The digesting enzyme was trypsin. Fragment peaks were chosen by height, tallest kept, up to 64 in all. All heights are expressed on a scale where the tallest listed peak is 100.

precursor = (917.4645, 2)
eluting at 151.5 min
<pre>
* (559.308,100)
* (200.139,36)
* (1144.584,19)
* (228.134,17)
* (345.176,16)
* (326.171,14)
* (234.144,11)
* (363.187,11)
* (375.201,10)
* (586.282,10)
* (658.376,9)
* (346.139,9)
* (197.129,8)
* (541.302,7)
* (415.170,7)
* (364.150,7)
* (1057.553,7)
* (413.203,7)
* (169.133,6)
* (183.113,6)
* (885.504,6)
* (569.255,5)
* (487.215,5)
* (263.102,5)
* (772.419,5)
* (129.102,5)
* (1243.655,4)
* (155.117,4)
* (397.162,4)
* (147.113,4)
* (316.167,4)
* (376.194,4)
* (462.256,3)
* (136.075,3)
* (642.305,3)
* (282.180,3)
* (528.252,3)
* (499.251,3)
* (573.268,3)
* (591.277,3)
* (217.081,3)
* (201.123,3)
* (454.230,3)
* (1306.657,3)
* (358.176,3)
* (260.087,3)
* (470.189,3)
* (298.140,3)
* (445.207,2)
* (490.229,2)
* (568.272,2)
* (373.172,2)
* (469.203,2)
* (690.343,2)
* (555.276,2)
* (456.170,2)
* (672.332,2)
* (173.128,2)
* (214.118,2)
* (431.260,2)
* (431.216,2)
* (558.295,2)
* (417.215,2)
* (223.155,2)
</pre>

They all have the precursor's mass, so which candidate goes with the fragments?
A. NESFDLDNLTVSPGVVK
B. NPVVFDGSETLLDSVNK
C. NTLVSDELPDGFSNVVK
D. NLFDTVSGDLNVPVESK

Candidate D.

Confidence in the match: confident, 99%
Identified fragments: y1-H2O 129.102, y1 147.113, internal-VP-CO 169.133, internal-TV-CO 173.128, internal-TV-H2O 183.113, internal-VP 197.129, a2 200.139, internal-TV 201.123, internal-NV 214.118, internal-DT 217.081, b2 228.134, y2 234.144, internal-SGD 260.087, internal-FD 263.102, internal-PVE 326.171, y3-H2O 345.176, internal-FDT-H2O 346.139, b3-NH3 358.176, y3 363.187, internal-FDT 364.150, internal-SGDL 373.172, b3 375.201, internal-PVES 413.203, y4 462.256, b4 490.229, y5-H2O 541.302, y5 559.308, b5-H2O 573.268, b5 591.277, y6 658.376, b6-H2O 672.332, b6 690.343, y7 772.419, y8 885.504, y10 1057.553, y11 1144.584, y12 1243.655